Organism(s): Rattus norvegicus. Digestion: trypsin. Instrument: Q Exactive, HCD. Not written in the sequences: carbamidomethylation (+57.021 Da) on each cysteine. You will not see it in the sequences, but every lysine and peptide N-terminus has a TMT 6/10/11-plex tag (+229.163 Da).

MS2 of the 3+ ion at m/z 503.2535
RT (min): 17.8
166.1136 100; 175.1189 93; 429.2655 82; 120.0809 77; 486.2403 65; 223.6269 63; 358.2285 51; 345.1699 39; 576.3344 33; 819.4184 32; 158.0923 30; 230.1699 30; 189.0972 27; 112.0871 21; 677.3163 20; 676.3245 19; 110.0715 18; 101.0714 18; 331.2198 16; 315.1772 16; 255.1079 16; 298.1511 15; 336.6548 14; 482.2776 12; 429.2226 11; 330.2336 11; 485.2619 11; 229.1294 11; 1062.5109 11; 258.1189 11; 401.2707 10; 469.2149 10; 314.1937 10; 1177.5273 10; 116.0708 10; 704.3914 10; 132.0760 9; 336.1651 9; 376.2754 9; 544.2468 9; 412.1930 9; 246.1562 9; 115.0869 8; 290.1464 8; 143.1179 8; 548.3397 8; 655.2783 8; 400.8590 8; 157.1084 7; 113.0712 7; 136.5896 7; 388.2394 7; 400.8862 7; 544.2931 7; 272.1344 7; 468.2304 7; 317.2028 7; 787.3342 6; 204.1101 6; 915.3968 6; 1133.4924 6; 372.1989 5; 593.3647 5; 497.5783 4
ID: QAFQDQDDRR
Confidence: confident
Next best: none
Modifications: only the fixed ones | Formula: C59[13C]4H99N20[15N]O22 | Theoretical neutral mass: 1506.7378 Da | Precursor error: +0.6 ppm | Bond coverage: 8 of 9 | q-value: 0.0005 | Neutral mass: 1506.739 Da
Peak labels:
immonium Q	101.0714
immonium R-NH3	112.0871
immonium F	120.0809
y1-H2O	157.1084
y1-NH3	158.0923
y2(2+)	166.1136
y1	175.1189
y3(2+)	223.6269
intact tag	230.1699
y4-H2O(2+)	272.1344
y2-NH3	314.1937
a1	330.2336
y2	331.2198
y5-H2O(2+)	336.1651
y5-NH3(2+)	336.6548
y5(2+)	345.1699
b1	358.2285
a2	401.2707
y3-NH3	429.2226
b2	429.2655
p-NH3(3+)	497.5783
y4-NH3	544.2468
a3	548.3397
b3	576.3344
b4	704.3914
y6-NH3	787.3342
b5	819.4184
y7-NH3	915.3968
b7	1062.5109
y9-NH3	1133.4924
b8	1177.5273